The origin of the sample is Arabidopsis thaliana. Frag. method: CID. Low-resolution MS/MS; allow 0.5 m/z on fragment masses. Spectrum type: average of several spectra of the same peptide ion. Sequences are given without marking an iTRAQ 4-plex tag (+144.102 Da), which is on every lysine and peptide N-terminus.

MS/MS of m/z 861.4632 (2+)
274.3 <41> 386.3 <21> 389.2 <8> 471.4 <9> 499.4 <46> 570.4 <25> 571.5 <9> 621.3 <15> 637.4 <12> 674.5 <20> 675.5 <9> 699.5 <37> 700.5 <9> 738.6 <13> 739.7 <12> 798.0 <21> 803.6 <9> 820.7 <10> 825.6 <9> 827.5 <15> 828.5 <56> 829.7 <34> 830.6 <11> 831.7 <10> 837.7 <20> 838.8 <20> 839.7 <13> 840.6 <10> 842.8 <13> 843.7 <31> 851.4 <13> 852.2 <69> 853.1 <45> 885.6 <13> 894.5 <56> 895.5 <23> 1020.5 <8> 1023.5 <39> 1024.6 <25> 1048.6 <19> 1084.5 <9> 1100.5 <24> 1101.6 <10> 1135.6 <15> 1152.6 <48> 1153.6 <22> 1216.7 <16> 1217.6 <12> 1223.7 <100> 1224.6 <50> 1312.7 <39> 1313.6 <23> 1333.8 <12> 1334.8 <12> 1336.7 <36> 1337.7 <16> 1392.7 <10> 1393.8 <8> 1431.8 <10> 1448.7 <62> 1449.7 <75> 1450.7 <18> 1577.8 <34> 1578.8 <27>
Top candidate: QLIAEEGYSVVDVR
Reliability: almost certain, 99%
Modifications: only the fixed ones
Elemental formula: C73[13C]3H124N19[15N]O25
Share of listed intensity explained: 68%
Bond coverage: 11 of 13
Taxon: Arabidopsis thaliana
Order not fixed by the main ion series: V13-R14
Identified fragments: 274.3 y2, 386.3 b2, 389.2 y3, 471.4 a3, 499.4 b3, 570.4 b4, 571.5 b4 M+1, 674.5 y6, 675.5 y6 M+1, 699.5 b5, 700.5 b5 M+1, 828.5 b6, 829.7 b6 M+1, 852.2 precursor-H2O 2+, 885.6 b7, 894.5 y8, 895.5 y8 M+1, 1020.5 a8, 1023.5 y9, 1024.6 y9 M+1, 1048.6 b8, 1135.6 b9, 1152.6 y10, 1153.6 y10 M+1, 1216.7 b10-H2O, 1223.7 y11, 1224.6 y11 M+1, 1333.8 b11, 1334.8 b11 M+1, 1336.7 y12, 1337.7 y12 M+1, 1431.8 b12-NH3 or y13-H2O, 1448.7 b12, 1449.7 y13, 1450.7 y13 M+1